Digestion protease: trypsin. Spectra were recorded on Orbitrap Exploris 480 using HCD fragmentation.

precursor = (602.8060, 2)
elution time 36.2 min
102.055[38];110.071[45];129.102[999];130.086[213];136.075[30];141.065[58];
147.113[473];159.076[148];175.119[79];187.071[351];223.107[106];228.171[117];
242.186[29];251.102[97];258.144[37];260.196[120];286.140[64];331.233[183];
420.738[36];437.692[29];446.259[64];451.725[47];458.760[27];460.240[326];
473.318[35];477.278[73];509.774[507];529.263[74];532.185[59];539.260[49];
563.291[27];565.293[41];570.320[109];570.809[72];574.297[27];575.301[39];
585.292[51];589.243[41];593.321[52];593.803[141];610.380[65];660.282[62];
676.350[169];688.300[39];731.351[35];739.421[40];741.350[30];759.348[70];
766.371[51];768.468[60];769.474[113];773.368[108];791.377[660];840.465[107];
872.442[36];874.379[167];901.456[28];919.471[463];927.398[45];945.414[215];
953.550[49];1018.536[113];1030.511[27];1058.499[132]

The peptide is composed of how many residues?
Residue count: 11.

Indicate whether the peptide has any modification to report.
No reportable modification.

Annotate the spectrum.
102.055 imm(E); 129.102 y1-H2O; 130.086 y1-NH3; 147.113 y1; 159.076 a2; 187.071 b2; 228.171 internal VK; 242.186 y2-H2O; 258.144 a3; 260.196 y2; 286.140 b3; 331.233 y3; 437.692 b8++; 446.259 y4; 451.725 y8-NH3++; 460.240 y8++; 509.774 y9++; 529.263 b5; 565.293 y10-H2O++; 574.297 y10++; 575.301 y5; 593.803 precursor-H2O++; 676.350 y6; 731.351 a7; 759.348 b7; 773.368 y7-H2O; 791.377 y7; 874.379 b8; 901.456 y8-H2O; 919.471 y8; 927.398 b9-H2O; 945.414 b9; 1018.536 y9; 1058.499 b10

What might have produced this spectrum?
1) GEVKDTEDALK (very high, 99%)